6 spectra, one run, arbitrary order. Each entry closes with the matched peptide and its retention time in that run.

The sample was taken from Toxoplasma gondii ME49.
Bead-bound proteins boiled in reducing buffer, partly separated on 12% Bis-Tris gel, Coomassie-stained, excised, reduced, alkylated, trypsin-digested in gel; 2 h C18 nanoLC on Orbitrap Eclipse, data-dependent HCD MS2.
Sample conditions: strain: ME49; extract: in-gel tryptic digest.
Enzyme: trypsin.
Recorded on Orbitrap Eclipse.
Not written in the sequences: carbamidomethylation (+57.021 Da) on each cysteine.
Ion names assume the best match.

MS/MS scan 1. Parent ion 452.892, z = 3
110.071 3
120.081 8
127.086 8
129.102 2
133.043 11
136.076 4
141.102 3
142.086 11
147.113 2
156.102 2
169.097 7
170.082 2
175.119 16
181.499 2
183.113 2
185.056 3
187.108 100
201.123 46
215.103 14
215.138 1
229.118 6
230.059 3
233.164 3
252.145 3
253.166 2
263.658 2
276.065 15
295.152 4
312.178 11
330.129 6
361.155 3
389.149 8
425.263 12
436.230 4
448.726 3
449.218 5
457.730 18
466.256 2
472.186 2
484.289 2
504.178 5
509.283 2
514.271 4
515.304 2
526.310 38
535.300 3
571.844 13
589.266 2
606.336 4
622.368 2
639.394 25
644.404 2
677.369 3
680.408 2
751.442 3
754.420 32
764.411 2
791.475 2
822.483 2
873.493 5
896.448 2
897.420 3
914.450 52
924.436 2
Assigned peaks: 175.119 -> y1; 312.178 -> y2; 425.263 -> y3; 526.310 -> y4; 263.658 -> y4++; 639.394 -> y5; 754.420 -> y6; 914.450 -> y7; 457.730 -> y7++; 514.271 -> y8++; 215.103 -> b2; 330.129 -> b3; 295.152 -> y2-NH3; 509.283 -> y4-NH3; 622.368 -> y5-NH3; 896.448 -> y7-H2O; 897.420 -> y7-NH3; 448.726 -> y7-H2O++; 449.218 -> y7-NH3++; 187.108 -> a2; 201.123 -> internal-DI-CO; 215.138 -> internal-IT; 229.118 -> internal-DI; 276.065 -> internal-CD; 389.149 -> internal-DIC; 504.178 -> internal-DICD; 110.071 -> immonium H; 133.043 -> immonium C(cam)
Top candidate: DVDICDITLHR (99%)
Retention time: 64.1 min

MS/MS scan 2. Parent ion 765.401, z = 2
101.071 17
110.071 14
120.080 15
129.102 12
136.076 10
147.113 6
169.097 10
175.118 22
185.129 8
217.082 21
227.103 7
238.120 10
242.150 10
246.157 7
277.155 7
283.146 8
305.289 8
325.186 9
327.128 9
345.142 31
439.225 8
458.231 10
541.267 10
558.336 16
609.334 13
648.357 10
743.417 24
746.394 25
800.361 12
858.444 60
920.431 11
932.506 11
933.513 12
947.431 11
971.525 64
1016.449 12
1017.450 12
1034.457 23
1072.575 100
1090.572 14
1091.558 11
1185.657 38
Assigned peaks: 175.118 -> y1; 246.157 -> y2; 558.336 -> y6; 743.417 -> y8; 858.444 -> y9; 971.525 -> y10; 1072.575 -> y11; 1185.657 -> y12; 217.082 -> b2; 345.142 -> b3; 458.231 -> b4; 648.357 -> y13-H2O++; 327.128 -> b3-H2O; 541.267 -> b5-H2O; 101.071 -> immonium Q
Top candidate: SEQLTLDNAAAAVAR (99%)
Likely also present: ALGDRDDGFSPASASVHTVFSR [z=3] - 185.129 -> b2; 242.150 -> b3; 609.334 -> y5; 746.394 -> y6; 1034.457 -> b10; 1090.572 -> y10
Retention time: 64.9 min

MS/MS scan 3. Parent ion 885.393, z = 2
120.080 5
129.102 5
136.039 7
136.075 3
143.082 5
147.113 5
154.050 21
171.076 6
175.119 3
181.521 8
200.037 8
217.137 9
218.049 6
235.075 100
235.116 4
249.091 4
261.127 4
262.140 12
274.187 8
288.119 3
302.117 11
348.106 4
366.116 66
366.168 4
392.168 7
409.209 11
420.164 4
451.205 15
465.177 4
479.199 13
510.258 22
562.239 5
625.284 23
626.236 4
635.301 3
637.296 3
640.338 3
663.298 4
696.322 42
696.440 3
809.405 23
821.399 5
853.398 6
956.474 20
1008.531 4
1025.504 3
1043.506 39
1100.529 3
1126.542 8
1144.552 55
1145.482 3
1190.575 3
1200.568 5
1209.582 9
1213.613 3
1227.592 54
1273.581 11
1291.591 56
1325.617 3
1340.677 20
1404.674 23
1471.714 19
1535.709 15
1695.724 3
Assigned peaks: 147.113 -> y1; 262.140 -> y2; 409.209 -> y3; 510.258 -> y4; 625.284 -> y5; 696.322 -> y6; 809.405 -> y7; 956.474 -> y8; 1043.506 -> y9; 1144.552 -> y10; 1291.591 -> y11; 1404.674 -> y12; 1535.709 -> y13; 235.075 -> b2; 366.116 -> b3; 479.199 -> b4; 626.236 -> b5; 129.102 -> y1-H2O; 1025.504 -> y9-H2O; 1126.542 -> y10-H2O; 1227.592 -> y11-CH4SO; 1273.581 -> y11-H2O; 637.296 -> y11-H2O++; 1340.677 -> y12-CH4SO; 1471.714 -> y13-CH4SO; 171.076 -> b2-CH4SO; 302.117 -> b3-CH4SO; 348.106 -> b3-H2O; 562.239 -> b5-CH4SO; 451.205 -> a4; 853.398 -> precursor-CH4SO++; 249.091 -> internal-M[Oxidation]T; 261.127 -> internal-IM[Oxidation]; 288.119 -> internal-ADT; 392.168 -> internal-M[Oxidation]MI; 120.080 -> immonium F
Top candidate: SM[Oxidation]MIM[Oxidation]TSFIADTFDK (99%)
Retention time: 84.8 min

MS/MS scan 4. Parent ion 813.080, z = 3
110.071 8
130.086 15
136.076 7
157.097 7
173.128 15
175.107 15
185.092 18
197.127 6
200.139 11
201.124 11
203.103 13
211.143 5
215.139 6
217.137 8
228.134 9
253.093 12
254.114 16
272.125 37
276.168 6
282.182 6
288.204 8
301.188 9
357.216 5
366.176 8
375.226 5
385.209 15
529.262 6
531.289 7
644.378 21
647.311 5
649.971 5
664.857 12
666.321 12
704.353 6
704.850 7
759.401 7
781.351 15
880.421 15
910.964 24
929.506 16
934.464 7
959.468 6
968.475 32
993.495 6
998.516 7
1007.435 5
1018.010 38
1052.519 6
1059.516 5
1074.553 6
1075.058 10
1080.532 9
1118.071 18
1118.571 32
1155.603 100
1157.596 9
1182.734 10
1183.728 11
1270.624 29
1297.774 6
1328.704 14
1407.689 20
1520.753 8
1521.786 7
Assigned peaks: 288.204 -> y2; 531.289 -> y4; 644.378 -> y5; 759.401 -> y6; 929.506 -> y8; 1155.603 -> y10; 1270.624 -> y11; 1407.689 -> y12; 704.353 -> y12++; 910.964 -> y17++; 968.475 -> y18++; 1018.010 -> y19++; 1074.553 -> y20++; 1118.071 -> y21++; 203.103 -> b2; 959.468 -> y18-H2O++; 185.092 -> b2-H2O; 272.125 -> b3-H2O; 385.209 -> b4-H2O; 175.107 -> a2; 157.097 -> internal-GV; 173.128 -> internal-SI-CO; 200.139 -> internal-IN-CO; 201.124 -> internal-SI; 228.134 -> internal-IN; 253.093 -> internal-HD; 357.216 -> internal-SGVL; 366.176 -> internal-LHD; 110.071 -> immonium H; 704.850 -> y12++ isotope; 1075.058 -> y20++ isotope; 1118.571 -> y21++ isotope
Top candidate: TTSIVDGSGVLHDPEGLDINELR (99%)
Retention time: 84.7 min

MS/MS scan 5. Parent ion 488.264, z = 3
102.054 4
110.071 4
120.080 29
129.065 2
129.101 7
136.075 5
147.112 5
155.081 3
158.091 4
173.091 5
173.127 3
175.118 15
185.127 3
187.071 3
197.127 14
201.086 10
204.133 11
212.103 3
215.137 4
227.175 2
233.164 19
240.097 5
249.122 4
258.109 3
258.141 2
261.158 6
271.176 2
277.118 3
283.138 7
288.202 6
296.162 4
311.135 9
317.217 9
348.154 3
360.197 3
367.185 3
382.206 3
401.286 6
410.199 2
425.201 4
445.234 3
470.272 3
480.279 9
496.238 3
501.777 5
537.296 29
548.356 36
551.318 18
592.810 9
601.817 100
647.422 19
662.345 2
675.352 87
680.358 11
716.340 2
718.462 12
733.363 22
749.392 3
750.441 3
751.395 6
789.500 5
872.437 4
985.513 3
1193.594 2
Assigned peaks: 175.118 -> y1; 360.197 -> y3; 733.363 -> y6; 367.185 -> y6++; 445.234 -> y7++; 501.777 -> y8++; 537.296 -> y9++; 601.817 -> y10++; 675.352 -> y11++; 261.158 -> b2; 158.091 -> y1-NH3; 716.340 -> y6-NH3; 872.437 -> y7-NH3; 985.513 -> y8-NH3; 592.810 -> y10-H2O++; 233.164 -> a2; 173.091 -> internal-EA-CO; 185.127 -> internal-AL; 201.086 -> internal-EA; 240.097 -> internal-EQ-H2O; 249.122 -> internal-FE-CO; 258.109 -> internal-EQ; 277.118 -> internal-FE; 348.154 -> internal-FEA; 470.272 -> internal-EALR; 102.054 -> immonium E; 120.080 -> immonium F
Top candidate: IFEALRPFEQGR (99%)
Retention time: 69.5 min

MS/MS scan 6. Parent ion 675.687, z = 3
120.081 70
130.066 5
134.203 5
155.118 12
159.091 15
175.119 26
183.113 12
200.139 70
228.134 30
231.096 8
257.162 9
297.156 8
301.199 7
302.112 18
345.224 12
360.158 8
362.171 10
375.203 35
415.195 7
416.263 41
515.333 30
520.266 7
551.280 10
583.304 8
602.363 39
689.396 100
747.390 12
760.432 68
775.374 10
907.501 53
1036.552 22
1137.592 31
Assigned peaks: 175.119 -> y1; 345.224 -> y3; 416.263 -> y4; 515.333 -> y5; 602.363 -> y6; 689.396 -> y7; 760.432 -> y8; 907.501 -> y9; 1036.552 -> y10; 1137.592 -> y11; 228.134 -> b2; 375.203 -> b3; 775.374 -> b6; 257.162 -> y2-NH3; 200.139 -> a2; 302.112 -> internal-DW; 362.171 -> internal-FVD; 120.081 -> immonium F; 159.091 -> immonium W
Top candidate: NLFVDWLTEFASSVAAVR (99%)
Retention time: 111.9 min